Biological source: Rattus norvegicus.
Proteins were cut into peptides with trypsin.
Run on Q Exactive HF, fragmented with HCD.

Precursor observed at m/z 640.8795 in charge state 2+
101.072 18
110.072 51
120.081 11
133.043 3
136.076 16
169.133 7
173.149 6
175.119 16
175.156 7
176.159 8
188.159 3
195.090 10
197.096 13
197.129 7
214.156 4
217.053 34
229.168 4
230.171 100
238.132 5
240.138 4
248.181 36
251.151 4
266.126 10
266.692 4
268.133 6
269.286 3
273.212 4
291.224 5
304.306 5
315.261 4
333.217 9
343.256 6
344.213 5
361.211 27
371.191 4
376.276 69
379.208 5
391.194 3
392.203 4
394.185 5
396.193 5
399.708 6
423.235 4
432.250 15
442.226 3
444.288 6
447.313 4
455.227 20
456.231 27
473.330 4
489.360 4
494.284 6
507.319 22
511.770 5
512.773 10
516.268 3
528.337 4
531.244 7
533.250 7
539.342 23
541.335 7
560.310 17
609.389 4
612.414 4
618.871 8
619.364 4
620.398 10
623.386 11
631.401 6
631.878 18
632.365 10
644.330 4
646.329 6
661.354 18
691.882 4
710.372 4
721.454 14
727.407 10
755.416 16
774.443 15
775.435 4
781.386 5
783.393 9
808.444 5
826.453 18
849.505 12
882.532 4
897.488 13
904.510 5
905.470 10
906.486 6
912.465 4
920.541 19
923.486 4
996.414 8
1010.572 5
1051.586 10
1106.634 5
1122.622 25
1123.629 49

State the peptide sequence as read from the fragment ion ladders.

For the precursor at m/z 640.8795 in charge state 2+, the neutral mass is 1279.744 Da.

We read the y series from the C-terminus, starting from water plus a proton (19.018):
y1 376.276: +357.258 = K(+229.16)
y2 507.319: +131.043 = M
y3 620.398: +113.079 = L/I
y4 721.454: +101.056 = T
y5 849.505: +128.051 = Q
y6 920.541: +71.036 = A
MH+ minus the last y ion: 360.21 = M with the terminal +229.16

b series | from N-terminus | start H+ (1.007):
b1 361.211: +360.204 = M with the terminal +229.16
b2 432.250: +71.039 = A
b3 560.310: +128.060 = Q
b4 661.354: +101.044 = T
b5 774.443: +113.089 = L/I
b6 905.470: +131.027 = M
Subtracting water and the last b ion from MH+: 357.27 = K(+229.16)

The matched peptide reads [TMT6plex]-MAQTIMK[TMT6plex] and has a calculated mass of 1279.740 Da. Caveat: nothing in these steps tells L from I.

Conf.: 0.99
Annotated peaks: 101.072 imm. Q; 230.171 tag ion; 333.217 a1; 361.211 b1; 376.276 y1; 432.250 b2; 507.319 y2; 560.310 b3; 620.398 y3; 631.878 precursor-H2O++; 632.365 precursor-NH3++; 644.330 b4-NH3; 661.354 b4; 721.454 y4; 774.443 b5; 849.505 y5; 905.470 b6; 920.541 y6